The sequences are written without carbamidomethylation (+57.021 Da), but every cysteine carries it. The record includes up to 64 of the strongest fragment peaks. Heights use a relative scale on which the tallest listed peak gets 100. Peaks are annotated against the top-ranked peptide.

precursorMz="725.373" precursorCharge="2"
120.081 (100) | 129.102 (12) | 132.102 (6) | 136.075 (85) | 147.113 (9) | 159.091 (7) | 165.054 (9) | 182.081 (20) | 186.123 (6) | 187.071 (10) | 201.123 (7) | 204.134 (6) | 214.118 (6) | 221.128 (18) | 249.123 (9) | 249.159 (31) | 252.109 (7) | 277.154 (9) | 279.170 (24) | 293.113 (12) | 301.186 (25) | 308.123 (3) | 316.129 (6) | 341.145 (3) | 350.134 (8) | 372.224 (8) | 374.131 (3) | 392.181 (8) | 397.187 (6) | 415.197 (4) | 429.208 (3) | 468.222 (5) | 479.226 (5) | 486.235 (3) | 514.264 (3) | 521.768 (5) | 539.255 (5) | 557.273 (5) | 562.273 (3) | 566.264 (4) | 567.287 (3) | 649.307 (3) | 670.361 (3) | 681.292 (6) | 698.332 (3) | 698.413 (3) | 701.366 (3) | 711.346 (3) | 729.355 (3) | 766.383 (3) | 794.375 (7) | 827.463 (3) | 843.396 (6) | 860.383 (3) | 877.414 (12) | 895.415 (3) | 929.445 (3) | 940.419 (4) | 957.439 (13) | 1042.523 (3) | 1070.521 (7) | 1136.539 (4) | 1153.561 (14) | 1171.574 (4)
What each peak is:
132.10 y1 +L
279.17 y2 +F
277.15 b2 +YL
392.18 b3 +D
729.36 b6 +LSH
843.40 b7 +N
957.44 b8 +N
479.23 b8++
1070.52 b9 +L
1171.57 b10 +T
711.35 b6-H2O
940.42 b8-NH3
1153.56 b10-H2O
249.16 a2
929.45 a8
1042.52 a9
201.12 int(LS)
221.13 int(TF-CO)
249.12 int(TF)
252.11 int(HN)
120.08 immonium F
136.08 immonium Y
Interpretation: YLDLSHNNLTFL [near certain]
Theoretical neutral mass: 1448.7300 Da | Bond coverage: 8 of 11 | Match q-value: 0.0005 | Precursor neutral mass: 1448.731 Da | Cleavage: one end was not made by the enzyme | Residues the ladder does not order: Y1-L2, L4-H6

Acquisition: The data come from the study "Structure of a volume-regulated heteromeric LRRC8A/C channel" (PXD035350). The study covers Homo sapiens and Mus musculus. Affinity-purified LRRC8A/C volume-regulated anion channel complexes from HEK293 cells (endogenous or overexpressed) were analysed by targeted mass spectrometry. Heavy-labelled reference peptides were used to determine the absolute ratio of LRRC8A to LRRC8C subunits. Protease for the digest: trypsin. MS instrument: Orbitrap Exploris 480.